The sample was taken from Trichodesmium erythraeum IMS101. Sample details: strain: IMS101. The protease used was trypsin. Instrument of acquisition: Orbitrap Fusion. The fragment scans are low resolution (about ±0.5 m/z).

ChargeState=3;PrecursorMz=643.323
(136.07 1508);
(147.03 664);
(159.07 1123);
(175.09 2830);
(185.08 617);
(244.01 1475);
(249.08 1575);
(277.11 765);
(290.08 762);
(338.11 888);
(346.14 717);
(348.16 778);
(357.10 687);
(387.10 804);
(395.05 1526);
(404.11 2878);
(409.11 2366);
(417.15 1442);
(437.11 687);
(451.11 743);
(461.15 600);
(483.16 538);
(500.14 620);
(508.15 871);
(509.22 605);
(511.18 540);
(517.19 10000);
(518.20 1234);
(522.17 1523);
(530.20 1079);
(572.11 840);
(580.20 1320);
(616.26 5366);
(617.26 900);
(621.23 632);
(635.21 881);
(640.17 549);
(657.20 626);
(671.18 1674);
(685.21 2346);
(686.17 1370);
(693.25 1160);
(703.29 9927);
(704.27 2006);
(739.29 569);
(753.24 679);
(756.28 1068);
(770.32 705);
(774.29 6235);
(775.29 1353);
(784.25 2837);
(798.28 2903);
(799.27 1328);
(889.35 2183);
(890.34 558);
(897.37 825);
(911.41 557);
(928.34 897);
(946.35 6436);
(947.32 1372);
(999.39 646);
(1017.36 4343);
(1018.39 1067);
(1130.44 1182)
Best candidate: YIC[+71.0371]YALLAGDASVLNDR (confidence 70%)
Assigned peaks: 517.19 y4, 703.29 y6, 946.35 y9, 774.29 y7, 616.26 y5, 1017.36 y10, 798.28 b6, 404.11 y3, 175.09 y1, 685.21 b5, 889.35 y8, 704.27 y6 M+1, 249.08 a2, 136.07 Imm-Y, 947.32 y9 M+1, 686.17 b5 M+1, 775.29 y7 M+1, 799.27 b6 M+1, 518.20 y4 M+1, 1130.44 y11, 756.28 y7-H2O, 1018.39 y10 M+1, 617.26 y5 M+1, 928.34 y9-H2O, 387.10 y3-NH3, 277.11 b2, 290.08 y2, 451.11 b3, 770.32 a6, 999.39 y10-H2O, 739.29 y14^2, 890.34 y8 M+1, 911.41 b7, 511.18 b9-H2O^2